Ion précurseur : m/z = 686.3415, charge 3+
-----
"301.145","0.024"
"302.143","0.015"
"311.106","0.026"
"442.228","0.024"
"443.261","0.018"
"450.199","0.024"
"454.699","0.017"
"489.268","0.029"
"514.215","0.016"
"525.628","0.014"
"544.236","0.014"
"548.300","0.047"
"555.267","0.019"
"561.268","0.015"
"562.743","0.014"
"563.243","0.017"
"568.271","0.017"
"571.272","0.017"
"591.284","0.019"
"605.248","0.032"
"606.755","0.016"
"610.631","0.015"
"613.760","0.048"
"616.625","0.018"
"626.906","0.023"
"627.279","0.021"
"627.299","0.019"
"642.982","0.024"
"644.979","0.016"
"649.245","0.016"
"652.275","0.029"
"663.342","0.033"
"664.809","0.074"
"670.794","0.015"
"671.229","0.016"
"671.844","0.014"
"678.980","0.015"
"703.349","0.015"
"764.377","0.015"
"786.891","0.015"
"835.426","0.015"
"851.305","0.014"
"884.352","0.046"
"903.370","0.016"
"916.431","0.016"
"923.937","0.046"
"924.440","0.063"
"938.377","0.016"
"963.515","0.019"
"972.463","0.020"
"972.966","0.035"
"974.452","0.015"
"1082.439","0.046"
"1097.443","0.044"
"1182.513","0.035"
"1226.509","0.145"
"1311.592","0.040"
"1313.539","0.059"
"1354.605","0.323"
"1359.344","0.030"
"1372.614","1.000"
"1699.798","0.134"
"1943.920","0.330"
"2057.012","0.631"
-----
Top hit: LPFEETETFKATDASKDK
ID confidence: 90%
Mods: none
Monoisotopic mass: 2056.0001 Da
Precursor error: +1.3 ppm
Matched intensity: 33%
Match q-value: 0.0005
Protein: Predicted metalloprotease, contains C-terminal PDZ domain (SAMN05444388_105107, A0A1M5NS18)
Residues whose order the peaks leave open: E4-F9, K10-A11, T12-D13, A14-K18
Peaks accounted for: 548.300 (y5); 764.377 (y7); 923.937 (y16(2+)); 924.440 (y16(2+) iso1); 963.515 (y9); 972.463 (y17(2+)); 972.966 (y17(2+) iso1); 1699.798 (y15); 1943.920 (y17); 2057.012 (parent)

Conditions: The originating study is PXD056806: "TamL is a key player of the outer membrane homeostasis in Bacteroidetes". Organism of origin: Flavobacterium johnsoniae. Experimental condition: medium: CYE medium. Digestion: trypsin. Mass spectrometer used: timsTOF Pro.